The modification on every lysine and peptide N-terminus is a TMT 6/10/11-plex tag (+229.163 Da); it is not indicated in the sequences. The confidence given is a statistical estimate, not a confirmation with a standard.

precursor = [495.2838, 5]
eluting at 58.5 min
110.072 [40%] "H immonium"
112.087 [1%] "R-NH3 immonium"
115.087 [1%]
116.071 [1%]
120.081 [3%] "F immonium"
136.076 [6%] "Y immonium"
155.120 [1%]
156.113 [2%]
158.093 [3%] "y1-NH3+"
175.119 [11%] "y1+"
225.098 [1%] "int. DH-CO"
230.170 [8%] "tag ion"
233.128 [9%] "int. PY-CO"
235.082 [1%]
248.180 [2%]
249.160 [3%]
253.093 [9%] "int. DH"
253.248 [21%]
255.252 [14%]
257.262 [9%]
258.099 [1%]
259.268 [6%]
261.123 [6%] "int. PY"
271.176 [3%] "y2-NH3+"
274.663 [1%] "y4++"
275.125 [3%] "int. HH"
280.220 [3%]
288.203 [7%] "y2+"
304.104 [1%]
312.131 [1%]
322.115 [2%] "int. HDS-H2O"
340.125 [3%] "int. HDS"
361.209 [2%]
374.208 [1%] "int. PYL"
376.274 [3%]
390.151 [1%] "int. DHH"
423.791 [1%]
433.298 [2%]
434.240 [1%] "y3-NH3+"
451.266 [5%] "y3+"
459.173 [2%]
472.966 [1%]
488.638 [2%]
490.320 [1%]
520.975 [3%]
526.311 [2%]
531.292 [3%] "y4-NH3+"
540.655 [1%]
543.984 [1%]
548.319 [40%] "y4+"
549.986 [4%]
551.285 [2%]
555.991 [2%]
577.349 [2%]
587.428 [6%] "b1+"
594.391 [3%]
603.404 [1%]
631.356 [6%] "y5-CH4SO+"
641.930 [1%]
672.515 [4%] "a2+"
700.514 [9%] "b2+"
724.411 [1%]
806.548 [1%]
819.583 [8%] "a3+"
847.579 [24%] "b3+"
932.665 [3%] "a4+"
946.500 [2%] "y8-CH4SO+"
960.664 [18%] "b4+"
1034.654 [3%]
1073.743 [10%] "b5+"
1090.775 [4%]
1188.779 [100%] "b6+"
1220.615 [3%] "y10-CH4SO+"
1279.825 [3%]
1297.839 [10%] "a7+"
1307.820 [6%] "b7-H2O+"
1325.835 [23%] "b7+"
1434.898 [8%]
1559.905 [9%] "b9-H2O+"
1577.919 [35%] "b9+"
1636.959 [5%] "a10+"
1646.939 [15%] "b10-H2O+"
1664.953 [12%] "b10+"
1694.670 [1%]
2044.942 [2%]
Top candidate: KLFLLDHHDSIM(ox)PYLR, 0.80 or KLFILDHHDSLM(ox)PYLR, 0.20
Neutral mass: 2471.383 Da

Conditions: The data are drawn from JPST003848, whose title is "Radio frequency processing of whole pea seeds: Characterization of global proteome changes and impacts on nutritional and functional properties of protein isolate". The biological material was derived from Lathyrus oleraceus subsp. oleraceus. Sample details: material: seed protein isolate. Digested with trypsin. The measurements were made on Q Exactive.